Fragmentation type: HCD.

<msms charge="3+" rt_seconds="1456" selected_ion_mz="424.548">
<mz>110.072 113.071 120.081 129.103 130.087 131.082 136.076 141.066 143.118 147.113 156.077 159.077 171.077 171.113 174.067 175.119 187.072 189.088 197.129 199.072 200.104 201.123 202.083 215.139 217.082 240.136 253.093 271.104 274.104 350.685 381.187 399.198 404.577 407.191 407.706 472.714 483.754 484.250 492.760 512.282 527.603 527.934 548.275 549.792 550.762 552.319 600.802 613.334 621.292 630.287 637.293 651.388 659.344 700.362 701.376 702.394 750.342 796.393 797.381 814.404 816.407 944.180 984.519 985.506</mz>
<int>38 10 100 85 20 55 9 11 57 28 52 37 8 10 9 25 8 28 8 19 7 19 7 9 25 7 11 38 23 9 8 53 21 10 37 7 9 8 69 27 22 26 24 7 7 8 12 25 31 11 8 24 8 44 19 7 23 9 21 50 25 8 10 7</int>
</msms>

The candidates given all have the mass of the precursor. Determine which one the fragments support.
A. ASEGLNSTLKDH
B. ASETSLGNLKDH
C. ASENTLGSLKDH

A; ASEGLNSTLKDH.

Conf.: very strong, 99%
Explained peaks: imm. H at 110.07, a2 at 131.08, b2-H2O at 141.07, internal GL-CO at 143.12, y1 at 156.08, b2 at 159.08, internal ST-H2O at 171.08, internal GL at 171.11, internal EG at 187.07, internal ST at 189.09, internal TL-H2O at 197.13, internal SE-H2O at 199.07, y3(2+) at 200.10, internal NS at 202.08, internal TL at 215.14, internal SE at 217.08, y2-H2O at 253.09, y2 at 271.10, internal SEG at 274.10, y6(2+) at 350.69, y3-H2O at 381.19, y3 at 399.20, y7(2+) at 407.71, y9-H2O(2+) at 483.75, y9-NH3(2+) at 484.25, y9(2+) at 492.76, y4 at 512.28, y10-H2O(2+) at 548.28, y11(2+) at 600.80, y5 at 613.33, y6 at 700.36, y7-H2O at 796.39, y7-NH3 at 797.38, y7 at 814.40, y9 at 984.52